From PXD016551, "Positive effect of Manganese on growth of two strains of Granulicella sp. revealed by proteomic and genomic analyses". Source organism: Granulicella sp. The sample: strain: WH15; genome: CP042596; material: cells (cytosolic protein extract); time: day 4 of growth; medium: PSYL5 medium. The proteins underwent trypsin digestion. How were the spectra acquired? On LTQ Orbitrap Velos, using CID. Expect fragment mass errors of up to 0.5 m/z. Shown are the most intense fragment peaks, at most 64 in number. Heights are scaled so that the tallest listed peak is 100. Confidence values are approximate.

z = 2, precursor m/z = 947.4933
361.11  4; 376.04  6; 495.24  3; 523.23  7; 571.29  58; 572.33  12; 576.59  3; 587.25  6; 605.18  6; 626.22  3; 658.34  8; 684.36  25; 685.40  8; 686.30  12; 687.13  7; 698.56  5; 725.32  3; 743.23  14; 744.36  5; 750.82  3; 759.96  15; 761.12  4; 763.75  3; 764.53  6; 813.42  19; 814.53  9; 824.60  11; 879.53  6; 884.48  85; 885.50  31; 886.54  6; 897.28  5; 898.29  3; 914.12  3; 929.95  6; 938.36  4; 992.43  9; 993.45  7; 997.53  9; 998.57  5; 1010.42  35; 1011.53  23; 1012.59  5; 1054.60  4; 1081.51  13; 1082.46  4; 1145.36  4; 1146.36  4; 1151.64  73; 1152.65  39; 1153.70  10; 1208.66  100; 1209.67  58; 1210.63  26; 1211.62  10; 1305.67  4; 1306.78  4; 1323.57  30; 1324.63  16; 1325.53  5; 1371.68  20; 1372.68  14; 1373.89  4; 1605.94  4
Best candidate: FVEFYGPGIAELPLADR (confidence 99%)
Mods: none
Formula: C90H132N20O25
Calculated monoisotopic mass: 1892.9672 Da
Error: +2.5 ppm
Intensity explained: 85%
Bonds covered: 12 of 16
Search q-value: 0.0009
Precursor neutral mass: 1892.972 Da
What each peak is:
361.11 → y3
571.29 → y5
684.36 → y6
813.42 → y7
884.48 → y8
997.53 → y9
1054.60 → y10
1151.64 → y11
1208.66 → y12
1371.68 → y13
759.96 → y14^2
824.60 → y15^2
376.04 → b3
523.23 → b4
686.30 → b5
743.23 → b6
897.28 → b8
1010.42 → b9
1081.51 → b10
1323.57 → b12
750.82 → y14-18^2
725.32 → b6-18
992.43 → b9-18
1305.67 → b12-18
495.24 → a4
658.34 → a5
572.33 → y5+i
685.40 → y6+i
687.13 → b5+i
744.36 → b6+i
814.53 → y7+i
885.50 → y8+i
898.29 → b8+i
998.57 → y9+i
1011.53 → b9+i
1082.46 → b10+i
1152.65 → y11+i
1209.67 → y12+i
1324.63 → b12+i
1372.68 → y13+i